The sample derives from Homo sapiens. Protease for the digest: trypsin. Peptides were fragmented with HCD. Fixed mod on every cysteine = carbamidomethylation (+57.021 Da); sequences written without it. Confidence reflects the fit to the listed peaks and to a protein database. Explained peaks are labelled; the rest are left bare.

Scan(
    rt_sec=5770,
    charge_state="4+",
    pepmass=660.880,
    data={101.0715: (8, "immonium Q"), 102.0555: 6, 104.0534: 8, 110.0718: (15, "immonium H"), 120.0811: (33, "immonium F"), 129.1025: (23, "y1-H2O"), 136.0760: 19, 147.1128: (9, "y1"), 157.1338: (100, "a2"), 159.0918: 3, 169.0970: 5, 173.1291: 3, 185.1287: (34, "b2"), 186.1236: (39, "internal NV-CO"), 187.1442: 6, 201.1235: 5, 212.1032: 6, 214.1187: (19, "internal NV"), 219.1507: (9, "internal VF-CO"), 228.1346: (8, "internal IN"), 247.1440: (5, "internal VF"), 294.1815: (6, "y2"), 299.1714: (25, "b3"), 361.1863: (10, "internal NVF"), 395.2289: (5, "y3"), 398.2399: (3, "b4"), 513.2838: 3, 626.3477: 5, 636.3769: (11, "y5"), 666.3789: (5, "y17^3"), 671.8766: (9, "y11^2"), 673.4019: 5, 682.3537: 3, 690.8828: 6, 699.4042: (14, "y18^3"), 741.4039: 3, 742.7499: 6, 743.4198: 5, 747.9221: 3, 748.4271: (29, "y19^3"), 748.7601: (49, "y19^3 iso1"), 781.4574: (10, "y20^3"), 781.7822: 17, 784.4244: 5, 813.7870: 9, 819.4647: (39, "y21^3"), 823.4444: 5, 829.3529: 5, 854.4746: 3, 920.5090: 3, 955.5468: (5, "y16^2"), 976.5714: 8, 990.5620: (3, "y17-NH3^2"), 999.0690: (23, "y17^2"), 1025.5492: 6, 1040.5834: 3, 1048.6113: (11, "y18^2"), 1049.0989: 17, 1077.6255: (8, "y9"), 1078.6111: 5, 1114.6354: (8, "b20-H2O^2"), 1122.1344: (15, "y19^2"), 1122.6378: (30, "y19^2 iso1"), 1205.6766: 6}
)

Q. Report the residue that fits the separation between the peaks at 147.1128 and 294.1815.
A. Taking the difference yields 147.0687, in agreement with phenylalanine (F), residue mass 147.0684.

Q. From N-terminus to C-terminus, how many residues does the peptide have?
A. Number of residues: 23.

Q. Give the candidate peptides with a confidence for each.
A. AINVFVSANRLIHQTNLILQTFK - 0.99

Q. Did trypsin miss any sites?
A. Uncut after R10; total 1.

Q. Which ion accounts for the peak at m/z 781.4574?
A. m/z 781.4574, ion y20^3, the last 20 residues (VFVSANRLIHQTNLILQTFK), charge 3+.

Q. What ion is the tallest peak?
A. What appears at m/z 157.1338 is a2, namely the first 2 residues (AI), charge 1+, minus CO.